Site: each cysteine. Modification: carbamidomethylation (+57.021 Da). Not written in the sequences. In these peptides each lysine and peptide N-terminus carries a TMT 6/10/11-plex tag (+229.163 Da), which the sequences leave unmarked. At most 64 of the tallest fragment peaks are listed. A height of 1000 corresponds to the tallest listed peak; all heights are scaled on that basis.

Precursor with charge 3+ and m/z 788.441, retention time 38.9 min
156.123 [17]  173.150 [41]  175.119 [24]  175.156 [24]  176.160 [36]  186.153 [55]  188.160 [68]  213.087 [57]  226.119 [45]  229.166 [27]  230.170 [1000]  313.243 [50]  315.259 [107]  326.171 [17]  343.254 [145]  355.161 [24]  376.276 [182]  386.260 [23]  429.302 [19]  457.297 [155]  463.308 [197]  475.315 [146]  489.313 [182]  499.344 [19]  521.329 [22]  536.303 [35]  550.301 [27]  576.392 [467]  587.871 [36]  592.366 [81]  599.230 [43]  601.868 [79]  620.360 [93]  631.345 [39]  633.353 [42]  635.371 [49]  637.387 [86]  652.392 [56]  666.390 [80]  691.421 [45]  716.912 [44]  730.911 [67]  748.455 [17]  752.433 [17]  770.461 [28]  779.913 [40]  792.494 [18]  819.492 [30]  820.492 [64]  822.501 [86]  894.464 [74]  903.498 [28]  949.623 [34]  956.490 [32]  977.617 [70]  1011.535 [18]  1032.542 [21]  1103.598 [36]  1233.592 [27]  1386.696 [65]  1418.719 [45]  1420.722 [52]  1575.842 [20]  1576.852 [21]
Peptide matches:
- LNYKPQEEDPDLSK - moderate
Neutral mass: 2362.301 Da
Marked peaks: 230.17 whole tag, 576.39 y3, 463.31 y2, 376.28 y1, 489.31 b4 2+, 457.30 b2, 343.25 b1, 315.26 a1, 620.36 b3, 592.37 a3, 666.39 b7 2+, 601.87 b6 2+, 894.46 b11 2+, 977.62 b4, 730.91 b8 2+, 1386.70 y10, 213.09 int DP, 635.37 int NYK, 691.42 y4, 226.12 int PQ, 599.23 int PQEED, 779.91 b9-NH3 2+, 949.62 a4, 770.46 y5-H2O, 903.50 y6, 355.16 int PQE, 521.33 int YK, 1576.85 b9 M+1, 1032.54 y7, 1575.84 b9, 429.30 a2, 326.17 int PDL

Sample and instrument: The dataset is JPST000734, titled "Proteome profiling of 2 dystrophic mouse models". Organism of origin: Mus musculus. Experimental condition: strain: C57BL/6 background; material: tibialis anterior muscle; health: mixed: healthy and Duchenne muscular dystrophy models; multiplexed genotypes: wild type, mdx, mdx52 (3 mice each); fraction: IEF fraction 67. Protein cleavage by trypsin. Spectra from Q Exactive, fragmentation method HCD.